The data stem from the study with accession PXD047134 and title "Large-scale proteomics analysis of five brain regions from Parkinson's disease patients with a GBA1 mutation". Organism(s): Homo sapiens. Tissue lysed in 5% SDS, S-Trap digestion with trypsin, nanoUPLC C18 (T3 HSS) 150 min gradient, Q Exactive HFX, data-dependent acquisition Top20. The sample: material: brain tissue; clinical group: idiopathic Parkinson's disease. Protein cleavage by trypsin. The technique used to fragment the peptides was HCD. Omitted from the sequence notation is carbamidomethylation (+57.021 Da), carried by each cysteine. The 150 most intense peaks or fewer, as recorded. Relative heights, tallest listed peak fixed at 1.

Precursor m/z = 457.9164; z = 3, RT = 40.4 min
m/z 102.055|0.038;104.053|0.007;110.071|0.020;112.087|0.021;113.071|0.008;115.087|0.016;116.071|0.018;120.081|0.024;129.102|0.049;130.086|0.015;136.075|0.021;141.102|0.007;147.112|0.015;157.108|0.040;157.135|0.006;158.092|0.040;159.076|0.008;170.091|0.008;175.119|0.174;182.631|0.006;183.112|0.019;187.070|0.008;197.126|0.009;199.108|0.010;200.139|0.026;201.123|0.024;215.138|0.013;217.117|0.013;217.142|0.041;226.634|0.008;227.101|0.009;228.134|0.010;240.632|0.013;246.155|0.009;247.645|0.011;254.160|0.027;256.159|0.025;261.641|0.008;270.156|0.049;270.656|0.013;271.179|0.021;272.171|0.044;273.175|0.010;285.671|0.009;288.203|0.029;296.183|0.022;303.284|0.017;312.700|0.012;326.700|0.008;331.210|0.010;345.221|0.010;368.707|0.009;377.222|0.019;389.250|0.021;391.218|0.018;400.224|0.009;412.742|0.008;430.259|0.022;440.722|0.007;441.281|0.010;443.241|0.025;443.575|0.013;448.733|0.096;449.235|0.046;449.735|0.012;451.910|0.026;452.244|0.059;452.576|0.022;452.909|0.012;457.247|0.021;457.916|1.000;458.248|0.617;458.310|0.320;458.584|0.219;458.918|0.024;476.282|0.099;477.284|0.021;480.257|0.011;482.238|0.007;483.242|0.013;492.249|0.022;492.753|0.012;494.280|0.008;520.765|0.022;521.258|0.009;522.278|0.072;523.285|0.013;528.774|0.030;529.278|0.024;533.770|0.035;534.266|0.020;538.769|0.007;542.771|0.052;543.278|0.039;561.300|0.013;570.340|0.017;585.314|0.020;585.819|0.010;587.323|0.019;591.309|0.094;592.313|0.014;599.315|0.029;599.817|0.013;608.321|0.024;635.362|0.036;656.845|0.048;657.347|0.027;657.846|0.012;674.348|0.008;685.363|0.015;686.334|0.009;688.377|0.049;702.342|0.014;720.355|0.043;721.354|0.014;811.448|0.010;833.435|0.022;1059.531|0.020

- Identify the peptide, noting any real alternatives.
    RRPELEDSTLR - near certain, 99%

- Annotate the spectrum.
  - imm(E), 102.055
- imm(R-NH3), 112.087
- b2++, 157.108
- y1-NH3, 158.092
- y1, 175.119
- int. PE-CO, 199.108
- int. TL, 215.138
- int. PE, 227.101
- int. RP, 254.160
- b4-NH3++, 261.641
- b4++, 270.156
- b4++ iso1, 270.656
- y2-NH3, 271.179
- y2, 288.203
- b2-NH3, 296.183
- b5++, 326.700
- y3, 389.250
- b6++, 391.218
- b7++, 448.733
- b7++ iso1, 449.235
- b7++ iso2, 449.735
- parent-H2O+++, 451.910
- parent-NH3+++, 452.244
- parent-NH3+++ iso1, 452.576
- parent-NH3+++ iso2, 452.909
- parent+++, 457.916
- parent+++ iso1, 458.248
- parent+++ iso2, 458.584
- parent+++ iso3, 458.918
- y4, 476.282
- y4 iso1, 477.284
- b8-H2O++, 483.242
- b8++, 492.249
- b8++ iso1, 492.753
- b4-NH3, 522.278
- b4-NH3 iso1, 523.285
- b9-H2O++, 533.770
- b9++, 542.771
- b9++ iso1, 543.278
- y5, 591.309
- y5 iso1, 592.313
- b10++, 599.315
- b10++ iso1, 599.817
- y10++, 608.321
- b5-NH3, 635.362
- y6-H2O, 702.342
- y6, 720.355
- y6 iso1, 721.354
- y7, 833.435
- y9, 1059.531

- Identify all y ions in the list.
  y1, y2, y3, y4, y5, y6, y7, y9 and y10.